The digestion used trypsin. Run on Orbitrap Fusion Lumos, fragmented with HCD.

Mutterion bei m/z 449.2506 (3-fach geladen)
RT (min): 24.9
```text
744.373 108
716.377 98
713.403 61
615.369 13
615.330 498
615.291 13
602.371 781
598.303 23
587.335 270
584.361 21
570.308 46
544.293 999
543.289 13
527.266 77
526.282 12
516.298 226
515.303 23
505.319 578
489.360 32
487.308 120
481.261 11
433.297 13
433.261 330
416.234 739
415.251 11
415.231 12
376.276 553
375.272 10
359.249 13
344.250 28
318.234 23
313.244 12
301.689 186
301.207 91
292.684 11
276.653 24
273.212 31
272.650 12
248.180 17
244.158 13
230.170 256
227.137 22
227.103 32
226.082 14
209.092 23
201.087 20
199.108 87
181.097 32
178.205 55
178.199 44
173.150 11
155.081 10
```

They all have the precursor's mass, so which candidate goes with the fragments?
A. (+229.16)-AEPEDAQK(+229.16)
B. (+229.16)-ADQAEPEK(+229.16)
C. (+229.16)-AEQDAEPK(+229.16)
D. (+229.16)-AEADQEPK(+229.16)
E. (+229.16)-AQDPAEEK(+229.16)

The peptide is (+229.16)-ADQAEPEK(+229.16) (B). Matched b and y ions: 2 for A, 9 for B, 5 for C, 5 for D and 4 for E.

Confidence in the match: 99%
Peak labels:
  376.28 y1
  505.32 y2
  602.37 y3
  301.69 y3^2+
  301.21 b1
  416.23 b2
  544.29 b3
  615.33 b4
  744.37 b5
  359.25 y1-NH3
  487.31 y2-H2O
  244.16 y2-H2O^2+
  584.36 y3-H2O
  292.68 y3-H2O^2+
  713.40 y4-H2O
  526.28 b3-H2O
  527.27 b3-NH3
  598.30 b4-NH3
  273.21 a1
  516.30 a3
  587.34 a4
  716.38 a5
  199.11 internal EP-CO
  201.09 internal AE
  209.09 internal EP-H2O
  227.10 internal EP
  230.17 whole tag